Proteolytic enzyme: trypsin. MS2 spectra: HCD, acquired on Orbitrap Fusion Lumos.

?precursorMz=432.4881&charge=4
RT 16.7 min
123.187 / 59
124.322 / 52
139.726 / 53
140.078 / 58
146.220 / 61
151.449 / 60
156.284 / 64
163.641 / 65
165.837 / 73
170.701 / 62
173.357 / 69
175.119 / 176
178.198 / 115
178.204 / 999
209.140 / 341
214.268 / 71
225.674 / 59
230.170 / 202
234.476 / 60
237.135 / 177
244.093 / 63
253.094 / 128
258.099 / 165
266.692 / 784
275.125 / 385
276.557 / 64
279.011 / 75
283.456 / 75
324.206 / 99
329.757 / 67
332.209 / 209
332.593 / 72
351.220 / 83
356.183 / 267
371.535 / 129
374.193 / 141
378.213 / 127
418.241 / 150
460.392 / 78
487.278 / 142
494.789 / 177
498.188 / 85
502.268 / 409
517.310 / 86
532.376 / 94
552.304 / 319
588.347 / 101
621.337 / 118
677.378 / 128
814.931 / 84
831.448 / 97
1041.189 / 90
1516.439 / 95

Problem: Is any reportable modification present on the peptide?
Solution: Yes. Present: a TMT 6/10/11-plex tag on K11.

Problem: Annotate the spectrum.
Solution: 175.12 (y1 +R), 532.38 (y2 +K(tmt)), 266.69 (y2(2+)), 324.21 (y3(2+) +D), 494.79 (y6(2+) +QNV), 552.30 (y7(2+) +D), 677.38 (y9(2+) +LH), 275.13 (b2 +HH), 374.19 (b3 +V), 487.28 (b4 +L), 356.18 (b3-H2O), 230.17 (cleaved tag)

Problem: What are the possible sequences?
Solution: HHVLHDQNVDK(tmt)R (near certain)

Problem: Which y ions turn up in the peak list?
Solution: y1, y2, y3, y6, y7 and y9.

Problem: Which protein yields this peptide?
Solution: 2-oxoglutarate dehydrogenase complex component E1 (Ogdh, Q60597), residues 687 to 698.

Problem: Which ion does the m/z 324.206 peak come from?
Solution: mz=324.206; ion=y3(2+); description=the last 3 residues (DKR), charge 2+

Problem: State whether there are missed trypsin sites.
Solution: 1, C-terminal to K11.